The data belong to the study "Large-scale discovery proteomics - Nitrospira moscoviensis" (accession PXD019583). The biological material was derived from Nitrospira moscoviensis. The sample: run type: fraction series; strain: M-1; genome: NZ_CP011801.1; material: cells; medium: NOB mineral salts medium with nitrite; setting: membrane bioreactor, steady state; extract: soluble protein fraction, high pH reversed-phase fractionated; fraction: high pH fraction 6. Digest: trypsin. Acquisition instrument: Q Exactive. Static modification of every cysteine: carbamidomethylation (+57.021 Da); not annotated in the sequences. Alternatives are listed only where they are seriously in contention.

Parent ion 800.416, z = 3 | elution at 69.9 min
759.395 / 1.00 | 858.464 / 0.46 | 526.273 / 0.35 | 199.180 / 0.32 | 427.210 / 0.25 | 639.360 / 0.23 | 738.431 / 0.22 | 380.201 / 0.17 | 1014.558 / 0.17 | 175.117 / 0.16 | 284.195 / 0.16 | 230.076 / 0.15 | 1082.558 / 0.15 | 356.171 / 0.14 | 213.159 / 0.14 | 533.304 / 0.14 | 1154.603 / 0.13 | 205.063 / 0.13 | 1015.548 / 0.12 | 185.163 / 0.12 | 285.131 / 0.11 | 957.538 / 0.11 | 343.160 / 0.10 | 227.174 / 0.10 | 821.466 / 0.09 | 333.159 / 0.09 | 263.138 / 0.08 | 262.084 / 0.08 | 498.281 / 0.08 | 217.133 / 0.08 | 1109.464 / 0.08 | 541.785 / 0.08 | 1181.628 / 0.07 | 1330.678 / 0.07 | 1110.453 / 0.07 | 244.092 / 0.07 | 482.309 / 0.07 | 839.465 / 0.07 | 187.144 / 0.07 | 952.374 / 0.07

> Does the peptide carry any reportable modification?
Yes, it carries oxidation on M13.

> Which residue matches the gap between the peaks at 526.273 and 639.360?
It works out to 113.087, which fits leucine or isoleucine (L/I) (residue mass 113.084).

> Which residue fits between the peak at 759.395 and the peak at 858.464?
Subtraction gives 99.069, which matches the residue mass of valine (V) (99.068).

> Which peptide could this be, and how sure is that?
1. AFHAVIVTNEVGM[+15.9949]GVVPETSLGR [99%]

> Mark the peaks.
y_1 = 175.117, y_5 = 533.304, y_7 = 759.395, y_7(2+) = 380.201, y_8 = 858.464, y_9 = 957.538, y_10 = 1014.558, b_3 = 356.171, b_4 = 427.210, b_5 = 526.273, b_6 = 639.360, b_7 = 738.431, b_8 = 839.465, b_10 = 1082.558, b_10(2+) = 541.785, b_11 = 1181.628, b_8-18 = 821.466, a_5 = 498.281, internal-VI-28 = 185.163, internal-GM[+15.9949] = 205.063, internal-VI = 213.159, internal-NE = 244.092, internal-GM[+15.9949]G = 262.084, internal-AVI = 284.195, internal-NEV = 343.160

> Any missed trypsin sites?
No, none.

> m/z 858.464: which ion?
It is y_8 at m/z 858.464: the last 8 residues (VPETSLGR), charge 1+.

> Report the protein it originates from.
Adenosylcobinamide kinase (cobP, A0A0K2GAN4), residues 120 to 142.